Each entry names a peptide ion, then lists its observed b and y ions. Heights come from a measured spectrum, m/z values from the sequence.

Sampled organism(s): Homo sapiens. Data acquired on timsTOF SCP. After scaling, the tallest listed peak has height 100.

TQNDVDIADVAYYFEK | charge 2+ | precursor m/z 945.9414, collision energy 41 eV
230.114 : 74 b2
344.156 : 92 b3
423.224 : 66 y3
459.183 : 92 b4
558.252 : 100 b5
586.287 : 56 y4
673.279 : 86 b6
749.350 : 37 y5
786.363 : 52 b7
820.388 : 96 y6
919.456 : 30 y7
1034.483 : 42 y8
1071.495 : 30 b10
1105.520 : 77 y9
1218.604 : 25 y10
1333.631 : 51 y11

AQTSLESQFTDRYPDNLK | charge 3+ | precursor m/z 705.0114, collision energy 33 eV
200.103 : 70 b2
301.151 : 66 b3
374.240 : 28 y3
453.246 : 60 y7²⁺
561.283 : 34 y9²⁺
586.320 : 52 y5
630.309 : 59 b6
634.817 : 63 y10²⁺
698.846 : 45 y11²⁺
742.362 : 87 y12²⁺
749.383 : 41 y6
806.884 : 100 y13²⁺
863.426 : 63 y14²⁺
905.484 : 28 y7
906.942 : 52 y15²⁺
957.466 : 60 y16²⁺
1021.495 : 38 y17²⁺

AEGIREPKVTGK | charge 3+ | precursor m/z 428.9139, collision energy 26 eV
305.182 : 80 y3
404.250 : 62 y4
441.246 : 90 b8²⁺
457.775 : 77 y8²⁺
514.317 : 62 y9²⁺
527.294 : 69 b5
532.345 : 79 y5
541.304 : 79 b10²⁺
542.827 : 100 y10²⁺
607.349 : 46 y11²⁺
656.336 : 48 b6
881.484 : 74 b8

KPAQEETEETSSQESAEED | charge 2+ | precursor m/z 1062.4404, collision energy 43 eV
392.130 : 100 y3
463.167 : 63 y4
550.199 : 65 y5
679.242 : 96 y6
807.300 : 99 y7
894.332 : 43 y8
913.426 : 62 b8
1042.469 : 10 b9
1082.412 : 47 y10
1143.516 : 67 b10

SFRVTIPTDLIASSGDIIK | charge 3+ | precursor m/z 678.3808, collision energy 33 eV
545.329 : 73 y5
565.814 : 68 b10²⁺
566.316 : 100 y11²⁺
632.361 : 40 y6
704.409 : 92 b6
719.393 : 71 y7
773.417 : 80 b15²⁺
790.430 : 51 y8
903.515 : 28 y9
1017.536 : 56 b9
1130.620 : 36 b10
1131.626 : 73 y11